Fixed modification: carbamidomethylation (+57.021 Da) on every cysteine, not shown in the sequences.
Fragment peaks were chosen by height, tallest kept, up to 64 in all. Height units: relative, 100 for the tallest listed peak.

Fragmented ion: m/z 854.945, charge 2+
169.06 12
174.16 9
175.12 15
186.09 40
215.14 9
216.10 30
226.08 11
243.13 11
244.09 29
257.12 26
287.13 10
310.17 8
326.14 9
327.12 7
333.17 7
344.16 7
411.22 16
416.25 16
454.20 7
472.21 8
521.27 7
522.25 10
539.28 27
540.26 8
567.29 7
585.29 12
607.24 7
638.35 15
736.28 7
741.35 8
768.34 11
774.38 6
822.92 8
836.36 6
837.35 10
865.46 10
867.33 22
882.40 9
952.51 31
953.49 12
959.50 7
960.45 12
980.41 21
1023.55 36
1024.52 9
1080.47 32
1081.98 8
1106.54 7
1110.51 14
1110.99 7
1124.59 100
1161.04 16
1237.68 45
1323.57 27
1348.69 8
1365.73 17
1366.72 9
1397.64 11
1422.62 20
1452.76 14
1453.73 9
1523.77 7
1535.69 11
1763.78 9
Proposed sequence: GQASQITASNLVQTYK
Estimated confidence: very high, 99%
Formula: C73H121N21O26; Calculated mass: 1707.8792 Da; Intensity explained: 52%; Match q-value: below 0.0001; Protein: DNA replication complex GINS protein PSF3 (Gins3, G3I2X6); Position in protein: 192-207; Taxon: Cricetulus griseus
Fragment annotation:
- 169.06: b2-NH3+
- 186.09: b2+
- 215.14: int. IT
- 216.10: int. SQ
- 257.12: b3+
- 287.13: int. QAS
- 310.17: y2+
- 326.14: b4-H2O+
- 327.12: b4-NH3+
- 344.16: b4+
- 411.22: y3+
- 454.20: b5-H2O+
- 472.21: b5+
- 521.27: y4-H2O+
- 522.25: y4-NH3+
- 539.28: y4+
- 567.29: b6-H2O+
- 638.35: y5+
- 952.51: y8+
- 1023.55: y9+
- 1124.59: y10+
- 1237.68: y11+
- 1348.69: y12-NH3+
- 1365.73: y12+
- 1452.76: y13+

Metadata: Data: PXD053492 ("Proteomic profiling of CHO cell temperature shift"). Taxonomy: Cricetulus griseus. Sample details: strain: CHO-K1 (monoclonal antibody producing); material: cells; medium: SFM-II; treatment: temperature shift to 31 °C. Protease for the digest: trypsin. The measurements used Orbitrap Eclipse as the mass spectrometer and HCD for fragmentation.